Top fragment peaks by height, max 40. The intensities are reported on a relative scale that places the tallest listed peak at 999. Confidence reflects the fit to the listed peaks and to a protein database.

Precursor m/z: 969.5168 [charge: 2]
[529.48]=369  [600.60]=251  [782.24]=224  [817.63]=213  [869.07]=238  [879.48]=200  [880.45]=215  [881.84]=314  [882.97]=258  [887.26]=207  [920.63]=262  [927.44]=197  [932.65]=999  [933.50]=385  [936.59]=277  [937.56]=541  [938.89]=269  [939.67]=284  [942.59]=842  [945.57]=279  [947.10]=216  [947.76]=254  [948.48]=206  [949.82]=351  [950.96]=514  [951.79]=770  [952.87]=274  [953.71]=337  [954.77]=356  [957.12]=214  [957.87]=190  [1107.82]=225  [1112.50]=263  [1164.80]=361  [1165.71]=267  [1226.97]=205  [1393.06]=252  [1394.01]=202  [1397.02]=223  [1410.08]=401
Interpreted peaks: y5 (529.48); y6 (600.60); y11 (1226.97); b14-NH3 (1393.06); b14-NH3 isotope (1394.01); y13 (1397.02); b14 (1410.08)
Peptide call: GGVTNLGLEQQIQAPGDLK
Probability correct: 0.60
Measured neutral mass: 1937.019 Da

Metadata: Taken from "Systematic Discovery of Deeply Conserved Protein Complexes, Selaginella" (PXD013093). Sample species: Selaginella moellendorffii. Experimental condition: run type: fraction series; material: green tissue; extract: native protein extract, size exclusion chromatography; fraction: SEC fraction 04. Proteins were cut into peptides with trypsin. Mass spectrometer used: Orbitrap Fusion Lumos. Fragment m/z values are accurate only to about 0.5.